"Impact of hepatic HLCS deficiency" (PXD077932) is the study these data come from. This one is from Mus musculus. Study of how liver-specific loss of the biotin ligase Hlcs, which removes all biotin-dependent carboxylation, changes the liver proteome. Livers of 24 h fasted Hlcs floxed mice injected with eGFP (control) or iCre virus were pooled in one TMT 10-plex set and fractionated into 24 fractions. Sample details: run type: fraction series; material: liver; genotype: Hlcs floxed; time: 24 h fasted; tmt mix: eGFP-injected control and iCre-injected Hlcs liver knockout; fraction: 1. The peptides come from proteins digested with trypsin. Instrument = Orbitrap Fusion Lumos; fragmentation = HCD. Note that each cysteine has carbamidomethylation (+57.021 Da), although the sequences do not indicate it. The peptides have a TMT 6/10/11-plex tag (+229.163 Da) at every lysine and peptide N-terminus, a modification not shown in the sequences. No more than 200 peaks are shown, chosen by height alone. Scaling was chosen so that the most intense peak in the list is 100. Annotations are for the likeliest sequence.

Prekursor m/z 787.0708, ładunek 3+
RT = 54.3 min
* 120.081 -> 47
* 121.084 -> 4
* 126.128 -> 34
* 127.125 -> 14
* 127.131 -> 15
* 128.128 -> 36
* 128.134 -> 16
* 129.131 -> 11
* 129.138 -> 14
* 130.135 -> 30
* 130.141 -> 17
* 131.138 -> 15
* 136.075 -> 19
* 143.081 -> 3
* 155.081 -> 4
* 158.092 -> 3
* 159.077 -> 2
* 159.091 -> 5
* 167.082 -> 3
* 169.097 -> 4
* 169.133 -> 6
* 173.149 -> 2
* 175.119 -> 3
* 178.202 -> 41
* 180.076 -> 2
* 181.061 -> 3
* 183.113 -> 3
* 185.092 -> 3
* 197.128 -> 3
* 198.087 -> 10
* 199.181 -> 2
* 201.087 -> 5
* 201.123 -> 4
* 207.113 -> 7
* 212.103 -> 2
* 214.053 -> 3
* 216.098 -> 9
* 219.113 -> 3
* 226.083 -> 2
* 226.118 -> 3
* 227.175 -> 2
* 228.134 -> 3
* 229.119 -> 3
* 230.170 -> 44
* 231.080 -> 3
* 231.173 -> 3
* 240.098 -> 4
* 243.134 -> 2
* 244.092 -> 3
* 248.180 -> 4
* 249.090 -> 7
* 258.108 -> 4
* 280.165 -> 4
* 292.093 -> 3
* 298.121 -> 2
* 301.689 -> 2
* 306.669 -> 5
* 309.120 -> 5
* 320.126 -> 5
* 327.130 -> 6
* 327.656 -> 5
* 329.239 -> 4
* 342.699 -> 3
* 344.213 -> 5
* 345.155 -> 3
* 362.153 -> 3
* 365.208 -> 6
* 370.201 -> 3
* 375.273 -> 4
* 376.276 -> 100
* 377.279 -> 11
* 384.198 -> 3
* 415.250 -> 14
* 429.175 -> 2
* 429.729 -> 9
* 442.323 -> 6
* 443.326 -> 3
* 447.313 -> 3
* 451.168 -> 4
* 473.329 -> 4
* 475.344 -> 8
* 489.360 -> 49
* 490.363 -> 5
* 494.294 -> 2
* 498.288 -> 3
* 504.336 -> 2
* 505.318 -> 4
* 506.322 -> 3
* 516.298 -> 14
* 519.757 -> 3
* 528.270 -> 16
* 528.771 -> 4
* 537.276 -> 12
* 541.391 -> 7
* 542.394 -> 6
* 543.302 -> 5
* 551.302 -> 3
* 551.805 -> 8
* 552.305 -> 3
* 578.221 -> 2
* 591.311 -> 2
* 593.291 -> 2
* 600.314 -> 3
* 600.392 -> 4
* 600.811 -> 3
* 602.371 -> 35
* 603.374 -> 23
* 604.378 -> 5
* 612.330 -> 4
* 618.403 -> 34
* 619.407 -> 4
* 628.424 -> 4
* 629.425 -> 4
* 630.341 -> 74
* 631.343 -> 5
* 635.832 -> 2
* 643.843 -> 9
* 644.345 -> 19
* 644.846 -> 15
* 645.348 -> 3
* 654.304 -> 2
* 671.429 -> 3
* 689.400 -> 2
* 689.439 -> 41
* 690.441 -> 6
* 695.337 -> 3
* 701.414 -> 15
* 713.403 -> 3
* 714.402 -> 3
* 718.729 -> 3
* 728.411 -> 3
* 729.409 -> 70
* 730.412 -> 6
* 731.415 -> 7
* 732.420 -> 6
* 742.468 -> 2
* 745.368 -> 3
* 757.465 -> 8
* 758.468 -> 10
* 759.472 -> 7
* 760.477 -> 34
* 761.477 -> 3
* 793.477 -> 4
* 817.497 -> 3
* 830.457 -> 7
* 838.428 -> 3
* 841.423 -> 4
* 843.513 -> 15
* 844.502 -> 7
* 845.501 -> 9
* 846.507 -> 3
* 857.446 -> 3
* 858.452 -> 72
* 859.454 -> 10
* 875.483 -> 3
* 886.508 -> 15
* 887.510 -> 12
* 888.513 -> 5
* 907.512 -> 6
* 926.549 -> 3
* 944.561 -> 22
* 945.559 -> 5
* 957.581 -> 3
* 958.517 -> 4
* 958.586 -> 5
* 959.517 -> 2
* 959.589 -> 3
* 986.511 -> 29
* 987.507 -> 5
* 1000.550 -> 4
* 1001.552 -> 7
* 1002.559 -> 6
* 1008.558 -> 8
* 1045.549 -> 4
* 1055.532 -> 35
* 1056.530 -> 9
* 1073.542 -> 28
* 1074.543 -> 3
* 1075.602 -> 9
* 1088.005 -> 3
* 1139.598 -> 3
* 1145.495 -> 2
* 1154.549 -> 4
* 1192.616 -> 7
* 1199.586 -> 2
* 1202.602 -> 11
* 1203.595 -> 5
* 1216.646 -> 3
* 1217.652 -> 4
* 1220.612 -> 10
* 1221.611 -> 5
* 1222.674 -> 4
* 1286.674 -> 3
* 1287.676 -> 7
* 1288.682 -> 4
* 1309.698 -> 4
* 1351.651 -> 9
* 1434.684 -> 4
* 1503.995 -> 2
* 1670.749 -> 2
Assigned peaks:
- 376.276: y1
- 489.360: y2
- 618.403: y3
- 689.439: y4
- 760.477: y5
- 907.512: y6
- 1008.558: y7
- 1139.598: y8
- 1286.674: y9
- 643.843: y9^2
- 344.213: b1
- 415.250: b2
- 516.298: b3
- 630.341: b4
- 729.409: b5
- 858.452: b6
- 986.511: b7
- 1073.542: b8
- 1220.612: b9
- 1351.651: b10
- 600.392: y3-H2O
- 671.429: y4-H2O
- 742.468: y5-H2O
- 843.513: y6-CH4SO
- 944.561: y7-CH4SO
- 1075.602: y8-CH4SO
- 1222.674: y9-CH4SO
- 1309.698: y10-CH4SO
- 498.288: b3-H2O
- 612.330: b4-H2O
- 841.423: b6-NH3
- 1055.532: b8-H2O
- 1202.602: b9-H2O
- 1434.684: b11-H2O
- 701.414: a5
- 830.457: a6
- 958.517: a7
- 1045.549: a8
- 1192.616: a9
- 143.081: internal-AA
- 198.087: internal-TN-H2O
- 201.087: internal-AE
- 201.123: internal-VE-CO
- 216.098: internal-TN
- 229.119: internal-VE
- 231.080: internal-TM(+15.99)-H2O
- 240.098: internal-EQ-H2O
- 243.134: internal-EI
- 249.090: internal-TM(+15.99)
- 258.108: internal-EQ
- 320.126: internal-TM(+15.99)A
- 451.168: internal-MTM(+15.99)A
- 120.081: imm(F)
- 230.170: whole tag
- 126.128: reporter ion
- 127.125: reporter ion
- 127.131: reporter ion
- 128.128: reporter ion
- 128.134: reporter ion
- 129.131: reporter ion
- 129.138: reporter ion
- 130.135: reporter ion
- 130.141: reporter ion
- 131.138: reporter ion
- 121.084: imm(F) iso1
- 231.173: whole tag iso1
- 377.279: y1 iso1
- 490.363: y2 iso1
- 619.407: y3 iso1
- 631.343: b4 iso1
- 690.441: y4 iso1
- 730.412: b5 iso1
- 761.477: y5 iso1
- 859.454: b6 iso1
- 945.559: y7-CH4SO iso1
- 959.517: a7 iso1
- 987.507: b7 iso1
- 1056.530: b8-H2O iso1
- 1074.543: b8 iso1
- 1203.595: b9-H2O iso1
- 1221.611: b9 iso1
Call: NATNVEQSFMTM(+15.99)AAEIK
Chance of being right: 0.99
Could also be: none
PTMs: oxidation on M12 | Elemental formula: C95[13C]8H169N23[15N]2O33S2 | Mass error: -2.5 ppm | Taxon: Mus musculus